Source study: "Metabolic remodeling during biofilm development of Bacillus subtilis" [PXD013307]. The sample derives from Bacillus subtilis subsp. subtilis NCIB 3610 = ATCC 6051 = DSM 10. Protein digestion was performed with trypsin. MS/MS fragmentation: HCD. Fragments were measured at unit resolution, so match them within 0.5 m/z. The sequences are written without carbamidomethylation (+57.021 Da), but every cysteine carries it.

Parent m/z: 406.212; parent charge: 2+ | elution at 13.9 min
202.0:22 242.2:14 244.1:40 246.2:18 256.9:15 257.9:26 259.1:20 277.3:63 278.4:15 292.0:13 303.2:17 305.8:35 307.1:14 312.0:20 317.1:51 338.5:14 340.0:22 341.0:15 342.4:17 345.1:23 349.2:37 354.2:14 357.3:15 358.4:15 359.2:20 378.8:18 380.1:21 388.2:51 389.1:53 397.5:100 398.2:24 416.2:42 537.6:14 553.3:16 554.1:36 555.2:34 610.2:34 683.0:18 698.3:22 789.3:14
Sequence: NSGHVAAR, 99%
Calculated monoisotopic mass: 810.4096 Da; Share of listed intensity explained: 41%; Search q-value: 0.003; From protein: Uncharacterized glycosyltransferase YwdF (ywdF, P39614); Organism: Bacillus subtilis; Precursor neutral mass: 810.409 Da
Matched peaks: {"y2": 246.2, "y3": 317.1, "y4": 416.2, "y5": 553.3, "y5++": 277.3, "y6": 610.2, "y6++": 305.8, "y7++": 349.2, "b2": 202.0, "b3": 259.1, "precursor-H2O++": 397.5}